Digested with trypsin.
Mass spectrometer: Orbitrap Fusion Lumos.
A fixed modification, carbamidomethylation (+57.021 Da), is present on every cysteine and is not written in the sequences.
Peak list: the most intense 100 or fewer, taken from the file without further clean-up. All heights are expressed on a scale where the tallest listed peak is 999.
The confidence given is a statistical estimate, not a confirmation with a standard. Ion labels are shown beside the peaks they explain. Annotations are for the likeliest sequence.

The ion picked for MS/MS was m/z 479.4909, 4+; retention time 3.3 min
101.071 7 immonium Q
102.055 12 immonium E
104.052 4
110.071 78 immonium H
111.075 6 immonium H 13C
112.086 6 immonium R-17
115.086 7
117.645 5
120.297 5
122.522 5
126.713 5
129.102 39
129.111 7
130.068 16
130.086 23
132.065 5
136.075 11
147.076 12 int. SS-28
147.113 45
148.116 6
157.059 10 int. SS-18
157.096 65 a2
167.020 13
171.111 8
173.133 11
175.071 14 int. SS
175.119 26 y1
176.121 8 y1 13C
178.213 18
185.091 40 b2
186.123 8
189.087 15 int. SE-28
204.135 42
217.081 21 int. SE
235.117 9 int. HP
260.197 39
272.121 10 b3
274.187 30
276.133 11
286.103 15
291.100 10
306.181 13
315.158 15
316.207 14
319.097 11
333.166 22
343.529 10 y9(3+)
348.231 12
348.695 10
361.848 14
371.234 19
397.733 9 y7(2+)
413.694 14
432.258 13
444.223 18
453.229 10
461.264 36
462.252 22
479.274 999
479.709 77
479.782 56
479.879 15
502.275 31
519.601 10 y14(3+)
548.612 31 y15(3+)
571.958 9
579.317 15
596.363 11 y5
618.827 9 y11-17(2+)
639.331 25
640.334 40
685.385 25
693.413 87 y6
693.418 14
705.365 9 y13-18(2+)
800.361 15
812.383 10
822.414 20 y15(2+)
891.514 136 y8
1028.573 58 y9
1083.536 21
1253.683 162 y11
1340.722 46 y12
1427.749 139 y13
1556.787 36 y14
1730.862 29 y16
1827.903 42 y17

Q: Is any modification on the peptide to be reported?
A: No, nothing to report.

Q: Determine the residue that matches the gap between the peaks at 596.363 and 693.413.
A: The spacing comes out at 97.050. That corresponds to proline (P), residue mass 97.053.

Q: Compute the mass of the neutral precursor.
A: 1913.934 Da = 4 × (m/z − 1.00728).

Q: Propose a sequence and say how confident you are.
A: SPSSESSPQHPTPPARPR
Chance of being right: 99%
Not ruled out: none close

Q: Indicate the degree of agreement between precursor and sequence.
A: Calculation gives m/z 479.4909, hence an error of +0.1 ppm.